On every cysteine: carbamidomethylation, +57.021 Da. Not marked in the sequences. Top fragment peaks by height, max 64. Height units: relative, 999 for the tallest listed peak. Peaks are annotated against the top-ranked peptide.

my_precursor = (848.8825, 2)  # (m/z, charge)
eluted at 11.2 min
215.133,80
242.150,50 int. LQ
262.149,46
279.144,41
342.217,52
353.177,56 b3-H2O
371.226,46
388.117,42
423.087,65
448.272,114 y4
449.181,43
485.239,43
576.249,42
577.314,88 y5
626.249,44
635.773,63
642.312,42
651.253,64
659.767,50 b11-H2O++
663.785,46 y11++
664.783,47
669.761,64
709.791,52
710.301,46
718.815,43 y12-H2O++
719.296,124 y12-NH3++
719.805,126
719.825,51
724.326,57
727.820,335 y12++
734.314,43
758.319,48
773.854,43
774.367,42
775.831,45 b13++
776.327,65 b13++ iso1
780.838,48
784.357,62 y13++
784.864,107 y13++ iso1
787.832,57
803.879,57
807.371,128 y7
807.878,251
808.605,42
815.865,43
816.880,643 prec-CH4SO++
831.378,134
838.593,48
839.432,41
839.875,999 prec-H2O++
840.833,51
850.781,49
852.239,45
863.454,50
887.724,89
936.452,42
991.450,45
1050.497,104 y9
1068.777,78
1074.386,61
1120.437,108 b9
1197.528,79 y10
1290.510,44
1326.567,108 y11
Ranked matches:
* ELQEM(+15.99)DKDDESLTK [firm, 99%]
Mods: oxidation on M5
Elemental formula: C68H113N17O31S
Precursor error: -0.3 ppm
Matched intensity: 56%
Precursor neutral mass: 1695.750 Da
Residues whose order the peaks leave open: D6-K7, S11-T13

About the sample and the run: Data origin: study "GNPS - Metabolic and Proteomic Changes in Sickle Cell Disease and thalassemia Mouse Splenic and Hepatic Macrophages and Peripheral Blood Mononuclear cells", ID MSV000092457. The origin of the sample is Mus musculus. Recorded for this sample: material: spleen macrophages; health: beta-thalassemia; genotype: Hbbth3/+ (heterozygous beta1/beta2 globin deletion). Proteolysis was carried out with trypsin. MS instrument: timsTOF Pro 2.